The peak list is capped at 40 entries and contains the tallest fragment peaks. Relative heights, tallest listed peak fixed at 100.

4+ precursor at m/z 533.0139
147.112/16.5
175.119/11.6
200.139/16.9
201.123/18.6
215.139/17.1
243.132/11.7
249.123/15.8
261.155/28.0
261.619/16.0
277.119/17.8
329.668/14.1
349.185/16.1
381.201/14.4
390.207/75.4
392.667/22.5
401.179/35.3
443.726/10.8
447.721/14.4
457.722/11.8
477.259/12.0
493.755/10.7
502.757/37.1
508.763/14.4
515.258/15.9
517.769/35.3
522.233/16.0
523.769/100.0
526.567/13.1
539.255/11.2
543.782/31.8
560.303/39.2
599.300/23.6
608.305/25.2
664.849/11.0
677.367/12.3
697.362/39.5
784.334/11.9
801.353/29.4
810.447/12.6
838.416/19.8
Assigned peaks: y1 147.112, int. LE-CO 215.139, int. LE 243.132, int. EF-CO 249.123, y2 261.155, b5-NH3^2 261.619, int. EF 277.119, y6^2 349.185, b7-NH3^2 392.667, b7^2 401.179, b8^2 457.722, b5 539.255, y9^2 543.782, y5 560.303, y10-H2O^2 599.300, y10^2 608.305, y11^2 664.849, y6 697.362, b7 801.353, y7 810.447
Candidate: KTHGDFDLEFEIHGLENK
ID confidence: almost certain
Competing matches: n/a
Modifications: none; Chemical formula: C95H141N25O31; Theoretical neutral mass: 2128.0225 Da; Intensity explained: 48%; Bond coverage: 9 of 17; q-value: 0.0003; Protein's organism: Psylliodes chrysocephalus

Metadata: organism=Psylliodes chrysocephalus. Recorded for this sample: material: whole body, adult females (pool of 4). Peptides were generated by digestion with trypsin. Tandem mass spectra were obtained on Q Exactive by means of HCD fragmentation.